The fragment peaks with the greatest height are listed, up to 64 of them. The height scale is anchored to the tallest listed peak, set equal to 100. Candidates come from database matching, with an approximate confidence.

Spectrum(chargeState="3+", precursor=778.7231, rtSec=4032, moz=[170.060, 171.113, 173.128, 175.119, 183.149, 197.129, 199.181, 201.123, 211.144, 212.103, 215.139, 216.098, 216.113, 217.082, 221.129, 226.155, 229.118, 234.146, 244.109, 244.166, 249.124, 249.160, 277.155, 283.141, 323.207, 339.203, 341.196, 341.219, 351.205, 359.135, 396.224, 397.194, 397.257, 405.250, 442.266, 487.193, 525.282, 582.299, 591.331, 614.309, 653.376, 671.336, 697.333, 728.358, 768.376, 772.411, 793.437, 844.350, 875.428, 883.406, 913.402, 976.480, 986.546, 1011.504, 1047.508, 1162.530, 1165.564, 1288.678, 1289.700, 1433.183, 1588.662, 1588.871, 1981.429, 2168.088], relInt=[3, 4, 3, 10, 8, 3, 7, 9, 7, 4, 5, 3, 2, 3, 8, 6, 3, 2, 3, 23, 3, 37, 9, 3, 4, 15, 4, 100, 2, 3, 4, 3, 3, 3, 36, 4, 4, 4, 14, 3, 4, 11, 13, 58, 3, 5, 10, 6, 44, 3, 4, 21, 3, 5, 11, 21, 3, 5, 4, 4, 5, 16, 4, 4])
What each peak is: 171.11 y_3++; 183.15 int. PL-CO; 211.14 int. PL; 216.11 int. GW-CO; 217.08 int. DT; 221.13 int. TF-CO; 226.16 y_2-H2O+; 244.11 int. GW; 244.17 y_2+; 249.12 int. TF; 249.16 a_2+; 277.16 b_2+; 323.21 y_3-H2O+; 339.20 int. PLQ; 341.22 y_3+; 359.14 int. GWD; 396.22 int. PLQG; 405.25 b_3+; 442.27 y_4+; 487.19 int. QGWD; 525.28 int. WPLQ; 582.30 int. PLQGW; 591.33 b_4+; 614.31 y_6+; 671.34 y_7+; 697.33 int. PLQGWD; 728.36 y_8+; 875.43 y_9+; 976.48 y_10+; 986.55 b_8+; 1047.51 y_11+; 1162.53 y_12+
Possible identities:
1. YIKWPLQGWDATFGGGDTPPK (confident)
Calculated monoisotopic mass: 2333.1481 Da
Mass error: -0.3 ppm
Explained intensity: 76%
Backbone bonds with an ion: 14 of 20
Precursor neutral mass: 2333.147 Da

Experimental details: The biological material was derived from Schistosoma mansoni. The study maps the proteins of the esophagus and gut of adult Schistosoma mansoni to find vaccine candidates targeted by protective immunity. Dissected esophageal fragments and male heads were compared by shotgun proteomics with the posterior third of the male body, used as a reference proteome for relative quantification. Sample conditions: material: esophageal fragment; time: adult, 45 days after mouse infection. The sample was digested using trypsin.